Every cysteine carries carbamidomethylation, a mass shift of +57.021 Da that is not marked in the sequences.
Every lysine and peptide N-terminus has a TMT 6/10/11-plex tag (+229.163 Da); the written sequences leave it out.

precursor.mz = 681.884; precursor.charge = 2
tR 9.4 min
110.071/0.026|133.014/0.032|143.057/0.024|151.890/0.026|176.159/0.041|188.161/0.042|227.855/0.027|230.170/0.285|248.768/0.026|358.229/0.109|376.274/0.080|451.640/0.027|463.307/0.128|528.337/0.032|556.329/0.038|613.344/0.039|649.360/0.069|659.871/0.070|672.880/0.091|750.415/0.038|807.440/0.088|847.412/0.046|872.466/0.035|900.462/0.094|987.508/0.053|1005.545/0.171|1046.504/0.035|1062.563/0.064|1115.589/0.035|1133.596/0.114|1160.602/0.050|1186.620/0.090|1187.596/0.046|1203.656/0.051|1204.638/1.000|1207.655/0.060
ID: AGPTGTGESK [almost certain]
Modifications: only the fixed ones
Formula: C52[13C]8H101N13[15N]2O20
Backbone bonds with an ion: 7 of 9
Species: Homo sapiens
Observed mass: 1361.753 Da
Termini: one end was not made by the enzyme
Order not fixed by the main ion series: P3-T4, G7-E8
Interpreted peaks: 376.274 y1, 463.307 y2, 649.360 y4, 750.415 y5, 807.440 y6, 1005.545 y8, 1062.563 y9, 358.229 b2, 556.329 b4, 613.344 b5, 900.462 b8, 987.508 b9, 528.337 a4, 872.466 a8, 672.880 precursor-H2O²⁺, 230.170 whole tag

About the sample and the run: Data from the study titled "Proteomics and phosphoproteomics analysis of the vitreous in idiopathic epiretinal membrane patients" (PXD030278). Species of origin: Homo sapiens. The sample: material: vitreous humor. The digest was prepared with trypsin. Precursors were fragmented using HCD; instrument: Orbitrap Exploris 480.